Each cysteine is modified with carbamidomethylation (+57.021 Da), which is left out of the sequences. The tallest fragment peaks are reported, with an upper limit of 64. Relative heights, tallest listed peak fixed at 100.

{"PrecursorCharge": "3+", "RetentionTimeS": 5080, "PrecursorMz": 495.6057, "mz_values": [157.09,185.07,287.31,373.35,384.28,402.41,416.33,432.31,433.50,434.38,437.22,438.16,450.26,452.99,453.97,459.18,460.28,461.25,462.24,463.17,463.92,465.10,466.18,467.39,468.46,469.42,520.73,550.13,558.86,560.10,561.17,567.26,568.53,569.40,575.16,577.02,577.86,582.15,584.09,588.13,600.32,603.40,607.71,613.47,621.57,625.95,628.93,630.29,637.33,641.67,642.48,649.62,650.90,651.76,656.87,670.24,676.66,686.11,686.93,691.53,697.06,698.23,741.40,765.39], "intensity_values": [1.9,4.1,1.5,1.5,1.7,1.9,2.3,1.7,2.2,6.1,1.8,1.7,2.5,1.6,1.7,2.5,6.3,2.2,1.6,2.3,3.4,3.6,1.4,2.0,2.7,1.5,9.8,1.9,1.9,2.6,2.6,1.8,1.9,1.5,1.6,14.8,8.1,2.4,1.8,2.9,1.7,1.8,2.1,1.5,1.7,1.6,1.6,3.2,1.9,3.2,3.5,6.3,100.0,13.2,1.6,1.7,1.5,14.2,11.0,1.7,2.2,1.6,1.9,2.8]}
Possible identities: {"LAFIDNLHHLCK[Label:2H(4)]": 0.99}
Modified residues: a SILAC label on K12 | Precursor mass error: +3.0 ppm | Intensity explained: 49% | Organism: Homo sapiens | Precursor neutral mass: 1483.795 Da | Residues whose order the peaks leave open: N6-H8, H9-K12
Interpreted peaks:
561.17 → y4
520.73 → y8^2
577.02 → y9^2
650.90 → y10^2
686.11 → y11^2
185.07 → b2
560.10 → b5

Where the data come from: In terms of species, the sample is from Homo sapiens. Experimental condition: strain: RPE-1; material: cell lysate; extract: GFP nanotrap immunoprecipitation; silac channels: GFP (light), GFP-SNX3 (medium), GFP-SNX12 (heavy). Enzymatic digestion was performed using trypsin. The fragmentation method was CID, and the measurements were made on LTQ Orbitrap Velos. Fragment tolerance: 0.5 m/z.